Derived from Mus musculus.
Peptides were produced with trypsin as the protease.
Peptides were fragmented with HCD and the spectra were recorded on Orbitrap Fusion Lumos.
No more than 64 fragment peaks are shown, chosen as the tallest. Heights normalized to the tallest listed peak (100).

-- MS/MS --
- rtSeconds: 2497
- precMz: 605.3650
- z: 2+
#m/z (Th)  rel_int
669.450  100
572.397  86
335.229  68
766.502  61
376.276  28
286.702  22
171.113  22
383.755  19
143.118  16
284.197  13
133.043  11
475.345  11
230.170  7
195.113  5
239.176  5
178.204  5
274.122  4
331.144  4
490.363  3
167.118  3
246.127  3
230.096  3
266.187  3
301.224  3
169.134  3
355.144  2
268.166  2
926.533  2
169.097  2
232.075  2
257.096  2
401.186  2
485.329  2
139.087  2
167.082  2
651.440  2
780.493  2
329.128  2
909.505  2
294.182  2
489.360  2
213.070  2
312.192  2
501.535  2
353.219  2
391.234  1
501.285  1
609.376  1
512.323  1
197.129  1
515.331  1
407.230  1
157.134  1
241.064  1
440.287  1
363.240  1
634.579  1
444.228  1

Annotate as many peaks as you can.
376.28: y1
475.35: y2
572.40: y3
669.45: y4
335.23: y4++
766.50: y5
383.76: y5++
926.53: y6
171.11: b2
284.20: b3
444.23: b4
651.44: y4-H2O
909.51: y6-NH3
266.19: b3-H2O
143.12: a2
167.12: PP-CO internal
169.13: PV-CO internal
195.11: PP internal
197.13: PV internal
246.13: LC[+57.0215]-CO internal
274.12: LC[+57.0215] internal
294.18: PPV internal
355.14: C[+57.0215]PP internal
391.23: PPPV internal
133.04: imm C(cam)
230.17: intact tag

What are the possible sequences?
AVLC[+57.0215]PPPVK[+229.1629] (99%)

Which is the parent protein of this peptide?
Ras-related C3 botulinum toxin substrate 1 (Rac1, P63001), residues 175 to 183; the same sequence is also encoded elsewhere (other genes: 1).